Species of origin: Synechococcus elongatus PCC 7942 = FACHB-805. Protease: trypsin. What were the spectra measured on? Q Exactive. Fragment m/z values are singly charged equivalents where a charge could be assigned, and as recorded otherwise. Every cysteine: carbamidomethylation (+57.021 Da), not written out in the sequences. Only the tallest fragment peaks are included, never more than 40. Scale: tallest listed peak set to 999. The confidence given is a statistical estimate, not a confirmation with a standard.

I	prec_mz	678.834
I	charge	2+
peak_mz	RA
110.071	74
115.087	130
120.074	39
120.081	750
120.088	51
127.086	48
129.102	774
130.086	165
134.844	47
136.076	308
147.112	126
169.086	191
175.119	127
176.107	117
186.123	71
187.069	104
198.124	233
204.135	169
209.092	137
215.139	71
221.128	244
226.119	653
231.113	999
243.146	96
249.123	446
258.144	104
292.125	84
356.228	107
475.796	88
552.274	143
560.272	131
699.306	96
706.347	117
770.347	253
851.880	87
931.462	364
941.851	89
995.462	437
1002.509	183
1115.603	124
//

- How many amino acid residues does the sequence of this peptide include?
  It has 12 residues.

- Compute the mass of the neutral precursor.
  1355.653 Da = 2 × (m/z − 1.00728).

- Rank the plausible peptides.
  FTLPQAM[Oxidation]GYQGK (very strong)

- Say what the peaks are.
  147.11 = y1 +K, 204.14 = y2 +G, 552.27 = y5 +GYQ, 699.31 = y6 +M[Oxidation], 770.35 = y7 +A, 995.46 = y9 +PQ, 249.12 = b2 +FT, 129.10 = y1-18, 130.09 = y1-17, 186.12 = y2-18, 706.35 = y7-64, 931.46 = y9-64, 231.11 = b2-18, 221.13 = a2, 198.12 = int(PQ-28), 215.14 = int(TL), 226.12 = int(PQ), 120.08 = immonium F, 136.08 = immonium Y

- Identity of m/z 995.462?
  The ion at m/z 995.462 is y9, corresponding to the last 9 residues (PQAMGYQGK), charge 1+.

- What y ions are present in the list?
  y1, y2, y5, y6, y7 and y9.

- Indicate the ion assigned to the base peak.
  m/z 231.113 corresponds to b2-18, i.e. the first 2 residues (FT), charge 1+ after loss of water.

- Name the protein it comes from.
  Glycosyl transferase family 8 (Synpcc7942_1271, Q31NR8), residues 60 to 71.